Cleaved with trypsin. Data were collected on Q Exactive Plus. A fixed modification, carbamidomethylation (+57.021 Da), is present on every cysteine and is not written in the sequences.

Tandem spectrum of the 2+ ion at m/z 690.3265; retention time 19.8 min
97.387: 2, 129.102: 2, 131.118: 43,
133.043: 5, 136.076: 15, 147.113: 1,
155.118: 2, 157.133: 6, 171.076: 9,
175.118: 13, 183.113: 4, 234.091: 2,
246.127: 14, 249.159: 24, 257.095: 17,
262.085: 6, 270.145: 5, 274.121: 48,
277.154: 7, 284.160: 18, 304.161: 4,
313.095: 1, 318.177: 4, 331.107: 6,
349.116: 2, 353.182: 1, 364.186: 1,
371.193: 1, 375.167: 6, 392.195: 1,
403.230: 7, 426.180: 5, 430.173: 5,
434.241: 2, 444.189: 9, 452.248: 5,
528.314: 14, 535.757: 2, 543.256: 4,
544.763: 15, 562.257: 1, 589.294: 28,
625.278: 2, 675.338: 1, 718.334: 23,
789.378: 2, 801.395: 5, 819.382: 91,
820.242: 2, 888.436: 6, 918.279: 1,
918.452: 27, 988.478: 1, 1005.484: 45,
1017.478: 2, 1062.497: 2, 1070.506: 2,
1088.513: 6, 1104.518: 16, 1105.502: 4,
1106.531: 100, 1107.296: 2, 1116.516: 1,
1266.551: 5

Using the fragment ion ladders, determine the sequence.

Precursor m/z = 690.3265, charge = 2+, neutral mass = 1378.638 Da.

For the y series, read from the C-terminus and start from water plus a proton (19.018):
y1 175.118: +156.100 = R
y2 304.161: +129.043 = E
y3 403.230: +99.069 = V
y(n) 589.294: +186.064 = perhaps W, or A + D, or E + G (order unknown)
y(n) 718.334: +129.040 = E
y(n) 819.382: +101.048 = T
y(n) 918.452: +99.070 = V
y(n) 1005.484: +87.032 = S
y(n) 1106.531: +101.047 = T
y(n) 1266.551: +160.020 = C(+57.02)
From the last y ion up to MH+: 113.09 = L/I

b ions, from the N-terminus, starting at a proton (1.007):
b2 274.121: +273.114 = perhaps C(+57.02) + L/I, or S + W (order unknown)
b3 375.167: +101.046 = T

These steps get as far as LCTSVTE[gap 186.064]VER, leaving the gaps open. L stands for leucine or isoleucine, which have the same mass.

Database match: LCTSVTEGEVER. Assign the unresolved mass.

186.064 = GE (calculated 186.064)
Calculated mass 1378.640 Da; observed 1378.638 Da.

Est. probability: 99%
Assignments: 1106.531 (y10), 819.382 (y7), 274.121 (b2), 1005.484 (y9), 589.294 (y5), 918.452 (y8), 718.334 (y6), 544.763 (y10-H2O^2), 246.127 (a2), 175.118 (y1), 444.189 (b4-H2O), 403.230 (y3), 331.107 (internal-CTS-H2O), 375.167 (b3), 262.085 (internal-CT), 1088.513 (y10-H2O), 1266.551 (y11), 133.043 (immonium C(cam)), 304.161 (y2), 543.256 (b5-H2O), 349.116 (internal-CTS), 234.091 (internal-CT-CO)